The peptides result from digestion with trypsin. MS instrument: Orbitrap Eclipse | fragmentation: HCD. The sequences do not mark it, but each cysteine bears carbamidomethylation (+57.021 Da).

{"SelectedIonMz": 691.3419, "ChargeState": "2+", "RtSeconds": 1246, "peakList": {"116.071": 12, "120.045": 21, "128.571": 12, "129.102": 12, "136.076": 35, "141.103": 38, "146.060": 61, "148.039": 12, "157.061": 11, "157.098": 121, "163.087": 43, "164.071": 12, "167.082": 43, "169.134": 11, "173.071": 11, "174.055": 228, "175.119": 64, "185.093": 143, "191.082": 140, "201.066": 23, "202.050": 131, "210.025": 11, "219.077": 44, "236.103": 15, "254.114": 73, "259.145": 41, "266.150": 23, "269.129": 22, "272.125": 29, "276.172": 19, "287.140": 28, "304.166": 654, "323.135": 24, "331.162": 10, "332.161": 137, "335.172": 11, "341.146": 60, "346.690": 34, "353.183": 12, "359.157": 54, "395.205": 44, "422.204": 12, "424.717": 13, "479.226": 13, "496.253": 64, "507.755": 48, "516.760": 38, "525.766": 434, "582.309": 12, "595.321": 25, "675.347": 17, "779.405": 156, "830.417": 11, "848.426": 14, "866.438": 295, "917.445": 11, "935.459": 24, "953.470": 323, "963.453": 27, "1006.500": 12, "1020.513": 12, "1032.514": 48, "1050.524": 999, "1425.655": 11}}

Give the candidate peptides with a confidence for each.
W(diox)LPSSSPVTGYR (high, 90%)

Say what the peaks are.
y10	1050.52
a2	304.17
y10++	525.77
y9	953.47
y8	866.44
y7	779.41
internal PS	185.09
a1	191.08
b2	332.16
internal PS-CO	157.10
internal PSS-H2O	254.11
y4	496.25
y1	175.12
internal PSSS	359.16
y10-H2O	1032.51
y3	395.21
internal PS-H2O	167.08
y10-H2O++	516.76
immonium Y	136.08
y6++	346.69
internal PSS	272.13
y5	595.32
y9-H2O	935.46
y6-NH3	675.35
y8-H2O	848.43
y4-NH3	479.23
y8-H2O++	424.72
y11++	582.31

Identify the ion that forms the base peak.
At m/z 1050.524: y10, corresponding to the last 10 residues (PSSSPVTGYR), charge 1+.